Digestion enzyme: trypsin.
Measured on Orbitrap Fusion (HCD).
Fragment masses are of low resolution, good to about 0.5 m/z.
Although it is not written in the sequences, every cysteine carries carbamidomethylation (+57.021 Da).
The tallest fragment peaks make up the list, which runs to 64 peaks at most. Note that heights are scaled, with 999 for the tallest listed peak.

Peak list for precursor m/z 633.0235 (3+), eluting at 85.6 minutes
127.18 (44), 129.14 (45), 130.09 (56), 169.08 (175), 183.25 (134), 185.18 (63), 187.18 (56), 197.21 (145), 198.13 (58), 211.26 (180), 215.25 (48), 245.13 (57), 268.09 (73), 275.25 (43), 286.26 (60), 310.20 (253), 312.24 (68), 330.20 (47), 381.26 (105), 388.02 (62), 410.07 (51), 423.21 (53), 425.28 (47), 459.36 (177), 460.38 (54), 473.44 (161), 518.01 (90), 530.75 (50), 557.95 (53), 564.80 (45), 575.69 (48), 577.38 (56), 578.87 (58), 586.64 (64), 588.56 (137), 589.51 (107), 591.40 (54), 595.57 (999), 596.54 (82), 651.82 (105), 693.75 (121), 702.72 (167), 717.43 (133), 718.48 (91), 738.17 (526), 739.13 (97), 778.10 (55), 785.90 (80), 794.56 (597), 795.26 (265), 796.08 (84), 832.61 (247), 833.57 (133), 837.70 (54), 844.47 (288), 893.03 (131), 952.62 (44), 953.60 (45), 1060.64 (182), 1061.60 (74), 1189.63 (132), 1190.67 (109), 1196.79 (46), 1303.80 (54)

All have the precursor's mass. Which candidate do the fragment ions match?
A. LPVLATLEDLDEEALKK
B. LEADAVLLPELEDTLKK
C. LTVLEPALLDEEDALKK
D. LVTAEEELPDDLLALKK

LPVLATLEDLDEEALKK, candidate A. The b and y ions that match come to 20 for A, 3 for B, 8 for C and 4 for D.

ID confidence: 99%
Matched peaks: 275.25 = y2; 459.36 = y4; 588.56 = y5; 717.43 = y6; 832.61 = y7; 473.44 = y8²⁺; 1060.64 = y9; 1189.63 = y10; 651.82 = y11²⁺; 702.72 = y12²⁺; 738.17 = y13²⁺; 794.56 = y14²⁺; 211.26 = b2; 310.20 = b3; 423.21 = b4; 837.70 = b8; 952.62 = b9; 129.14 = y1-H2O; 130.09 = y1-NH3; 577.38 = b6-H2O; 183.25 = a2; 595.57 = y10²⁺ or b6; 460.38 = y4+i; 833.57 = y7+i; 1061.60 = y9+i; 1190.67 = y10+i